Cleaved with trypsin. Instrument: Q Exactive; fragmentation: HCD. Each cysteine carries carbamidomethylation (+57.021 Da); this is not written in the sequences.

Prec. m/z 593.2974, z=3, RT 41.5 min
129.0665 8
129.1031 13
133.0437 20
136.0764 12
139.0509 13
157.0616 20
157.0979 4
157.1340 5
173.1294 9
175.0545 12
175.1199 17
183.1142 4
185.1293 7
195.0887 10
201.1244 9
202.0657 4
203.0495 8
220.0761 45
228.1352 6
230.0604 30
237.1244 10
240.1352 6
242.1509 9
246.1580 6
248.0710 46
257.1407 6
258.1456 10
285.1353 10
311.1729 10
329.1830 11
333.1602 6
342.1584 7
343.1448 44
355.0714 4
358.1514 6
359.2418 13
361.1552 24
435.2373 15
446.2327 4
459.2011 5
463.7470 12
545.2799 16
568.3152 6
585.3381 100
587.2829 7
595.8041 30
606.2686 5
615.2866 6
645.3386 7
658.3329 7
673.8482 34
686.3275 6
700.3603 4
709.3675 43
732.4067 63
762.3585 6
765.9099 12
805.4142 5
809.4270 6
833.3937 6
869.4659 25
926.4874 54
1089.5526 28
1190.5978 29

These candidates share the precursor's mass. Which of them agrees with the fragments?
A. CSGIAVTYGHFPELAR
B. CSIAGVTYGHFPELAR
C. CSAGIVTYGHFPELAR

Answer B: CSIAGVTYGHFPELAR.

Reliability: 99%
Fragment ions:
int(AG): 129.0665
int(GV-CO): 129.1031
a1: 133.0437
immonium Y: 136.0764
int(GV): 157.0979
int(IA-CO): 157.1340
int(SI-CO): 173.1294
y1: 175.1199
int(SI-H2O): 183.1142
int(IA): 185.1293
int(GH): 195.0887
int(SI): 201.1244
a2: 220.0761
int(AGV): 228.1352
b2-H2O: 230.0604
int(GVT-H2O): 240.1352
int(IAG): 242.1509
y2: 246.1580
b2: 248.0710
int(HF-CO): 257.1407
int(GVT): 258.1456
int(HF): 285.1353
int(SIAG): 329.1830
a3: 333.1602
int(GHF): 342.1584
b3-H2O: 343.1448
int(YGH): 358.1514
y3: 359.2418
b3: 361.1552
y7²⁺: 435.2373
int(TYGH): 459.2011
y8²⁺: 463.7470
y9²⁺: 545.2799
y5-NH3: 568.3152
y5: 585.3381
y10²⁺: 595.8041
y11²⁺: 645.3386
y12²⁺: 673.8482
y13-H2O²⁺: 700.3603
y13²⁺: 709.3675
y6: 732.4067
y14²⁺: 765.9099
y15²⁺: 809.4270
y7: 869.4659
y8: 926.4874
y9: 1089.5526
y10: 1190.5978